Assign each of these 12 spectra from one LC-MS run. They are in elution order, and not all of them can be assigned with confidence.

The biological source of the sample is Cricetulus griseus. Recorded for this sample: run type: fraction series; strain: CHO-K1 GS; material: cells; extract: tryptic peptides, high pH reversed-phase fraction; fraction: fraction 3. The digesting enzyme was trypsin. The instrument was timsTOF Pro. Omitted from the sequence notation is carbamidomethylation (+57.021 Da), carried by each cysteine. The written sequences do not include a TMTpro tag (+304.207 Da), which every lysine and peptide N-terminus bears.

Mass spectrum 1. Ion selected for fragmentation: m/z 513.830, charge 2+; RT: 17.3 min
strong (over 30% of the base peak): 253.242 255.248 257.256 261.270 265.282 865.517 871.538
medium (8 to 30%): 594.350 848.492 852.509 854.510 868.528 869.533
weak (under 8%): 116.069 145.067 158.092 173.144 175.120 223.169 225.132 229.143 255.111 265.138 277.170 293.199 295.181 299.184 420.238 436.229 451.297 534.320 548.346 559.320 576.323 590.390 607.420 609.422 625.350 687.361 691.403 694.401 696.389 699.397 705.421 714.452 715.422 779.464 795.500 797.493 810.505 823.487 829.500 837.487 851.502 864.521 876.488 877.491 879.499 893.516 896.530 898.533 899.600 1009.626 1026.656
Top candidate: no reliable match

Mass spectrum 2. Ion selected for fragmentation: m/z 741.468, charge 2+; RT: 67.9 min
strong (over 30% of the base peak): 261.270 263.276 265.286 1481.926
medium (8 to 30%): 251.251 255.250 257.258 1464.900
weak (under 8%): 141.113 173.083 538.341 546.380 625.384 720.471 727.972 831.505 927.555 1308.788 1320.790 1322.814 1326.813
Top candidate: unknown

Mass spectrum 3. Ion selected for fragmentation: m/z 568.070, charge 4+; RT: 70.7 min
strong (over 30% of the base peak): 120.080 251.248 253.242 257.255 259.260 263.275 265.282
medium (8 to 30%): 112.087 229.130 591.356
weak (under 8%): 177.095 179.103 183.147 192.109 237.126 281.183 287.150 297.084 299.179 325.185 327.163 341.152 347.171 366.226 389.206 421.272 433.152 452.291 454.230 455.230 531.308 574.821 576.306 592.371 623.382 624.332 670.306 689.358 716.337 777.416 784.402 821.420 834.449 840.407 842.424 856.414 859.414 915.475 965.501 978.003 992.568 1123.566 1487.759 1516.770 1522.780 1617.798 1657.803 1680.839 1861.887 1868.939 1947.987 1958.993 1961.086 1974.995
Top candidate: FRPLNESEVNRGDK
Posterior probability: 35%
Interpreted peaks: 112.087 is imm(R-NH3), 120.080 is imm(F), 452.291 is b1, 531.308 is b6(2+), 574.821 is b7(2+), 591.356 is b2-NH3, 992.568 is y6

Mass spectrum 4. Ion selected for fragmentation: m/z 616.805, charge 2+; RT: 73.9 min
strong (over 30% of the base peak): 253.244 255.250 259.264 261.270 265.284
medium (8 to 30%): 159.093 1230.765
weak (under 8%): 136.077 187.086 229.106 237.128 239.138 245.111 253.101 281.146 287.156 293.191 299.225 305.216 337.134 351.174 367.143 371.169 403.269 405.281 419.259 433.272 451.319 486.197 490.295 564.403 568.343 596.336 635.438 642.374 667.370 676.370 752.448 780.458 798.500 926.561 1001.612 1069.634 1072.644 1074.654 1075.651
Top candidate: no peptide assigned

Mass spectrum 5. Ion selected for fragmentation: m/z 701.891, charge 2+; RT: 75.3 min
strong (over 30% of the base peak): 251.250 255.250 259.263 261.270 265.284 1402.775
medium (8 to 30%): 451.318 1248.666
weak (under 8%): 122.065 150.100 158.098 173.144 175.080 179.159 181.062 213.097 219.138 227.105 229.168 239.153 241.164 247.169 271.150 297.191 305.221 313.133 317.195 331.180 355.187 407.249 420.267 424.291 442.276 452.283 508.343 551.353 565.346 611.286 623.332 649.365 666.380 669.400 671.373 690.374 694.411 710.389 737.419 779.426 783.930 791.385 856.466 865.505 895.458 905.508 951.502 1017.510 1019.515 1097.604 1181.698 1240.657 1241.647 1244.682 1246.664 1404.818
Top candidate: FVDNDGK
Posterior probability: 70%
Interpreted peaks: 424.291 is a1, 451.318 is y1, 452.283 is b1, 508.343 is y2, 551.353 is b2, 666.380 is b3, 737.419 is y4, 895.458 is b5, 951.502 is y6

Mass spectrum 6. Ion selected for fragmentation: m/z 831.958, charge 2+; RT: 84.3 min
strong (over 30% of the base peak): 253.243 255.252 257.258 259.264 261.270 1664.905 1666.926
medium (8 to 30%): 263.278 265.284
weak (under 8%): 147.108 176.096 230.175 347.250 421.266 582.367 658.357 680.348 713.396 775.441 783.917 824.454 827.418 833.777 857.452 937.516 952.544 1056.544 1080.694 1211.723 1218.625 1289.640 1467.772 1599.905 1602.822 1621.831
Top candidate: no reliable match

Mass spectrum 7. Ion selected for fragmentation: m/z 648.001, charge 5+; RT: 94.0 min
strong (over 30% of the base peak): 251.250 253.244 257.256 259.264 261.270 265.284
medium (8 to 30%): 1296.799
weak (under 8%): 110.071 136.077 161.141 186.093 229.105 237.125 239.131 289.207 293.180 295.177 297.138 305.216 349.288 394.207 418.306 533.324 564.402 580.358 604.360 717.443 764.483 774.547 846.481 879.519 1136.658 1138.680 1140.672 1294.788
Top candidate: none found

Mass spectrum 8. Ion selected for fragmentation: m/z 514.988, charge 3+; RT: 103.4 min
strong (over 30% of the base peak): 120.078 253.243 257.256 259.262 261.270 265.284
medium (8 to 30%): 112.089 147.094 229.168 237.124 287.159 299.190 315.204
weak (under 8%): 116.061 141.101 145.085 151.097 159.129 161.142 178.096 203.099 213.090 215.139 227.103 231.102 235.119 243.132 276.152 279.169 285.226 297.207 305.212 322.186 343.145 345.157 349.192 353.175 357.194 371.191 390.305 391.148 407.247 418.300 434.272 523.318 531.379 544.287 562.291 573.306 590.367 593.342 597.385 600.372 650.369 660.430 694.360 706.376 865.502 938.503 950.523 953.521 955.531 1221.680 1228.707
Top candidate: no reliable match

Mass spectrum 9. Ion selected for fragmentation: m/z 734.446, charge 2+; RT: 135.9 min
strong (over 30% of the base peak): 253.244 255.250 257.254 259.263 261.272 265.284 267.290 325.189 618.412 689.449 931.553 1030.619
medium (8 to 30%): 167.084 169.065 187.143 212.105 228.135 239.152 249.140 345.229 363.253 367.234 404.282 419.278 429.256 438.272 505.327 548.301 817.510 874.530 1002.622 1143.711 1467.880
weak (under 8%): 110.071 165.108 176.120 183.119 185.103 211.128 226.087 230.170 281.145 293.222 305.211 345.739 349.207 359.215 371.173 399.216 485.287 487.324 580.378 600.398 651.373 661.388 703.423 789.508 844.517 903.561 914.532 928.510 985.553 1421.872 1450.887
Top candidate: unknown

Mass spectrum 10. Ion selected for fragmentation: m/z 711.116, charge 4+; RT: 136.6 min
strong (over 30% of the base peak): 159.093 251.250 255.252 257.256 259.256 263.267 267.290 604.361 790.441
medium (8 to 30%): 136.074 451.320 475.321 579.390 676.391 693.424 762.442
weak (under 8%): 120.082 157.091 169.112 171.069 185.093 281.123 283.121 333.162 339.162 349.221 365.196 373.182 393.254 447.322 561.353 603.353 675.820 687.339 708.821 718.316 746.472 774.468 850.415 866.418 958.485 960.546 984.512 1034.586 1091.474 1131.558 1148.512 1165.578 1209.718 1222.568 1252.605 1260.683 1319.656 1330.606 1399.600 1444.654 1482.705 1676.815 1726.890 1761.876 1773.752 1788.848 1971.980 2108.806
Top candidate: unidentified

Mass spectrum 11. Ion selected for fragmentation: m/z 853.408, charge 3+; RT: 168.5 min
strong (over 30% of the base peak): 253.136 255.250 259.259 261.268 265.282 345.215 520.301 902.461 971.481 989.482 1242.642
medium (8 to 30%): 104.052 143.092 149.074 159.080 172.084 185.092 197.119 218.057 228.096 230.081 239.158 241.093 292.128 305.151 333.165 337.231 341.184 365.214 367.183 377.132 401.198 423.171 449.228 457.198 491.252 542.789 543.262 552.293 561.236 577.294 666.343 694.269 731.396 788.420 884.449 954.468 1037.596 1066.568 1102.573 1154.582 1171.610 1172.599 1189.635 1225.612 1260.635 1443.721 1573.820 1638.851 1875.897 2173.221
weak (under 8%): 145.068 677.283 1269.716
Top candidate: unidentified

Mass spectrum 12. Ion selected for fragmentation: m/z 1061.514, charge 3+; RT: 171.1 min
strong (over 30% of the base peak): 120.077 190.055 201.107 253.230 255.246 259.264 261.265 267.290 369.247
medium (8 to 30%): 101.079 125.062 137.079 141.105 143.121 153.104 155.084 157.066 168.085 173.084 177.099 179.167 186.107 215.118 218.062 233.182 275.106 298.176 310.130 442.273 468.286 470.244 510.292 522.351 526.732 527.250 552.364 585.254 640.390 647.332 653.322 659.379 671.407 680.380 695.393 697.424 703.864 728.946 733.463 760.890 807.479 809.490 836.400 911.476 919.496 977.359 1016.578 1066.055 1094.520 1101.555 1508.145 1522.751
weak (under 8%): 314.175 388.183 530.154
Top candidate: no confident match